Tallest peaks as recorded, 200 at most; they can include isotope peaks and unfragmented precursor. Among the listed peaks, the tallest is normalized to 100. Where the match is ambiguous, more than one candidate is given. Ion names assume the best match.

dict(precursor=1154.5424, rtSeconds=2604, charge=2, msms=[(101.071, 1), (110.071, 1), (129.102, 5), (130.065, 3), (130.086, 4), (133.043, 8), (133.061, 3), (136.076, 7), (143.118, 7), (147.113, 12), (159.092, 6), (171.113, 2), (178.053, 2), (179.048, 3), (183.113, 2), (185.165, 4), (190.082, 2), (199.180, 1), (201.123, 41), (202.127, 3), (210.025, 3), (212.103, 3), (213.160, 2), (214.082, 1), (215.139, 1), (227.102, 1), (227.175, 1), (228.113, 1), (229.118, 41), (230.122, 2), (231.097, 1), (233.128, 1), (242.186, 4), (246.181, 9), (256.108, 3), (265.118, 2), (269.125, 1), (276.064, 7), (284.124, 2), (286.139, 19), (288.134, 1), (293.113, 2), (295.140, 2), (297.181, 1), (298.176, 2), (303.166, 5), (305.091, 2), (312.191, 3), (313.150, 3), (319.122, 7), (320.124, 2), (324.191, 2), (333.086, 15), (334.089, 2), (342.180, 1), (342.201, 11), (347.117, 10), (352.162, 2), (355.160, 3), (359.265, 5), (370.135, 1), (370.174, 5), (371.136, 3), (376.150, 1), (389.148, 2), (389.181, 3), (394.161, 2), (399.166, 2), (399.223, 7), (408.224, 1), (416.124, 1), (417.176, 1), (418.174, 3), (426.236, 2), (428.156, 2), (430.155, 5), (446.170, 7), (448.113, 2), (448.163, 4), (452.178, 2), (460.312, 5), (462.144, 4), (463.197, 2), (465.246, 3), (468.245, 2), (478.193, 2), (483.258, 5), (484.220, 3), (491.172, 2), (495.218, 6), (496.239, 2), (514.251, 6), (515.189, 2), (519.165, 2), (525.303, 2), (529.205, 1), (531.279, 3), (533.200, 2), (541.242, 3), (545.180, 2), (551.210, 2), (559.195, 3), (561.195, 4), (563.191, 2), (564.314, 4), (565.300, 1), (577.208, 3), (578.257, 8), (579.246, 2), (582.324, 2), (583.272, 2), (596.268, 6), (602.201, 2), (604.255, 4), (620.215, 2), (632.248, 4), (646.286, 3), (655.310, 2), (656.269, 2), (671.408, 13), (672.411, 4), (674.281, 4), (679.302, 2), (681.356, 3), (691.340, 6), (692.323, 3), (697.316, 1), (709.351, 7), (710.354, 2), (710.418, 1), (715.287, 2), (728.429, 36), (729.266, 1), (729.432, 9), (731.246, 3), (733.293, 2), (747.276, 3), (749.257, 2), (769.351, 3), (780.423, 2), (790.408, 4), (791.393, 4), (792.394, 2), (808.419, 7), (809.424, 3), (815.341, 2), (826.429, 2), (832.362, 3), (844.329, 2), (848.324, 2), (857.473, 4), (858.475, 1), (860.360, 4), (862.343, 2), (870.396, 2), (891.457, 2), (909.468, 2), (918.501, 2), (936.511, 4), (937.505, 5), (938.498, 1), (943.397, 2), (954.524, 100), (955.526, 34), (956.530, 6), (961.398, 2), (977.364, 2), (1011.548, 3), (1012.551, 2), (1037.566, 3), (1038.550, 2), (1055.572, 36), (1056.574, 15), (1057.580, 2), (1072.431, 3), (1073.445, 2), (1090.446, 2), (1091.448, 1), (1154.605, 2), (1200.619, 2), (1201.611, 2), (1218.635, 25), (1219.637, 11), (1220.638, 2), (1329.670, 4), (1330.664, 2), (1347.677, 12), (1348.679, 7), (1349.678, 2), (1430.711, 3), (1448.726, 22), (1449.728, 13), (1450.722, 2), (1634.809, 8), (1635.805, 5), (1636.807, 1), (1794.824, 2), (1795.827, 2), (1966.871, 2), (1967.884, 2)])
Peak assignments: 147.113 [y1 +K], 246.181 [y2 +V], 359.265 [y3 +L], 460.312 [y4 +T], 671.408 [y6 +PN], 728.429 [y7 +G], 857.473 [y8 +E], 954.524 [y9 +P], 1055.572 [y10 +T], 1218.635 [y11 +Y], 1347.677 [y12 +E], 1448.726 [y13 +T], 1634.809 [y14 +W], 1794.824 [y15 +C[Carbamidomethyl]], 1966.871 [y17 +GD], 229.118 [b2 +DI], 342.201 [b3 +L], 399.223 [b4 +G], 514.251 [b5 +D], 674.281 [b6 +C[Carbamidomethyl]], 860.360 [b7 +W], 1090.446 [b9 +TE], 129.102 [y1-H2O], 130.086 [y1-NH3], 710.418 [y7-H2O], 936.511 [y9-H2O], 937.505 [y9-NH3], 1037.566 [y10-H2O], 1038.550 [y10-NH3], 1200.619 [y11-H2O], 1201.611 [y11-NH3], 1329.670 [y12-H2O], 1430.711 [y13-H2O], 324.191 [b3-H2O], 496.239 [b5-H2O], 656.269 [b6-H2O], 943.397 [b8-H2O], 1072.431 [b9-H2O], 201.123 [a2], 646.286 [a6], 832.362 [a7], 143.118 [int(LG-CO)], 171.113 [int(LG)], 185.165 [int(LV-CO)], 199.180 [int(IL-CO)], 212.103 [int(PN)], 213.160 [int(LV)], 215.139 [int(TL)], 227.102 [int(PE)], 227.175 [int(IL)], 231.097 [int(TE)], 265.118 [int(YT)], 269.125 [int(GPN)], 276.064 [int(DC[Carbamidomethyl])], 284.124 [int(PEG)], 286.139 [int(LGD)], 288.134 [int(WT)], 293.113 [int(EY)], 295.140 [int(PNT-H2O)], 313.150 [int(PNT)], 319.122 [int(C[Carbamidomethyl]W-CO)], 333.086 [int(GDC[Carbamidomethyl])], 347.117 [int(C[Carbamidomethyl]W)], 370.174 [int(GPNT)], 376.150 [int(TEY-H2O)], 394.161 [int(TEY)], 399.166 [int(WTE-H2O)], 417.176 [int(WTE)], 426.236 [int(PNTL)], 430.155 [int(C[Carbamidomethyl]WT-H2O)], 446.170 [int(LGDC[Carbamidomethyl])], 448.163 [int(C[Carbamidomethyl]WT)], 462.144 [int(DC[Carbamidomethyl]W)], 495.218 [int(PEGPN)], 519.165 [int(GDC[Carbamidomethyl]W)], 525.303 [int(PNTLV)], 563.191 [int(DC[Carbamidomethyl]WT)], 577.208 [int(C[Carbamidomethyl]WTE)], 596.268 [int(PEGPNT)], 133.043 [immonium C(cam)], 136.076 [immonium Y], 159.092 [immonium W], 202.127 [a2 iso1], 230.122 [b2 iso1], 320.124 [int(C[Carbamidomethyl]W-CO) iso1], 334.089 [int(GDC[Carbamidomethyl]) iso1], 672.411 [y6 iso1], 729.432 [y7 iso1], 858.475 [y8 iso1], 955.526 [y9 iso1], 956.530 [y9 iso2], 1056.574 [y10 iso1], 1057.580 [y10 iso2], 1091.448 [b9 iso1], 1219.637 [y11 iso1], 1220.638 [y11 iso2], 1330.664 [y12-H2O iso1], 1348.679 [y12 iso1], 1349.678 [y12 iso2], 1449.728 [y13 iso1], 1450.722 [y13 iso2], 1635.805 [y14 iso1], 1636.807 [y14 iso2], 1795.827 [y15 iso1], 1967.884 [y17 iso1]
Call: DILGDC[Carbamidomethyl]WTEYTPEGPNTLVK
ID confidence: 0.99
Alternatives: nothing close
Modifications: carbamidomethylation on C6
Molecular formula: C102H154N24O35S
Monoisotopic mass: 2307.0729 Da
Mass error: -1.2 ppm
Bond coverage: 17 of 19
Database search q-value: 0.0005
Order not shown by the fragments: D1-I2, P15-N16

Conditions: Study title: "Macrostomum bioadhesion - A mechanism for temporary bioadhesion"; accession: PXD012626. Sample: Macrostomum lignano. Proteolysis: trypsin. Instrument and fragmentation method: Q Exactive, HCD.